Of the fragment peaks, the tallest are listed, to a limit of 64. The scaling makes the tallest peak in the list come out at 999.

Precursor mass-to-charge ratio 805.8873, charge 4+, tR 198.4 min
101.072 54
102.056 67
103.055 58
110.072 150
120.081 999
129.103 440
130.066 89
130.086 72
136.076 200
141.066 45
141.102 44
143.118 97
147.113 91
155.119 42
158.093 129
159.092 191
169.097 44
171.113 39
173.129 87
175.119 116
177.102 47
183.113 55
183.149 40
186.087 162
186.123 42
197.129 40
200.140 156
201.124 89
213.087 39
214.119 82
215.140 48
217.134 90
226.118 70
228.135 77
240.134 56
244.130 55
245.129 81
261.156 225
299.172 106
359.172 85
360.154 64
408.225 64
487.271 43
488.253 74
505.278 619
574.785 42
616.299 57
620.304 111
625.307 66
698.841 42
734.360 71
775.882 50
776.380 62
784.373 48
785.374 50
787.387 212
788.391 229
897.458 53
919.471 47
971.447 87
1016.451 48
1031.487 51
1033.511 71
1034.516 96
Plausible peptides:
* NAISFHNIHNTFATGGSDGFVNIWDPFNK (prob. 99%)
Modifications: none
Monoisotopic mass: 3219.5162 Da
Precursor error: +1.2 ppm
Share of listed intensity explained: 75%
Protein match: Mitotic checkpoint protein BUB3 (BUB3, O43684)
Position in protein: 238-266
Protein's organism: Homo sapiens
Observed mass: 3219.520 Da
Interpreted peaks:
| m/z | ion |
|---|---|
| 147.113 | y1 |
| 261.156 | y2 |
| 408.225 | y3 |
| 505.278 | y4 |
| 620.304 | y5 |
| 919.471 | y7 |
| 1033.511 | y8 |
| 186.087 | b2 |
| 299.172 | b3 |
| 784.373 | b7 |
| 897.458 | b8 |
| 1034.516 | b9 |
| 574.785 | b10^2 |
| 625.307 | b11^2 |
| 698.841 | b12^2 |
| 734.360 | b13^2 |
| 971.447 | b19^2 |
| 129.103 | y1-H2O |
| 130.086 | y1-NH3 |
| 244.130 | y2-NH3 |
| 487.271 | y4-H2O |
| 488.253 | y4-NH3 |
| 616.299 | b11-H2O^2 |
| 775.882 | b14-H2O^2 |
| 158.093 | a2 |
| 173.129 | int. IS-CO |
| 183.113 | int. IS-H2O |
| 186.123 | int. VN-CO |
| 200.140 | int. NI-CO |
| 201.124 | int. IS |
| 213.087 | int. DP |
| 214.119 | int. VN |
| 217.134 | int. PF-CO |
| 228.135 | int. NI |
| 245.129 | int. PF |
| 359.172 | int. PFN |
| 360.154 | int. DPF |
| 110.072 | Imm-H |
| 120.081 | Imm-F |
| 159.092 | Imm-W |
| 776.380 | b14-H2O^2 13C |

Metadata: The sample was obtained from Homo sapiens. Sample details: material: peripheral blood mononuclear cells; treatment: untreated control; extract: nuclear proteins; method: Q Exactive LC-MS/MS. Fragmented by HCD.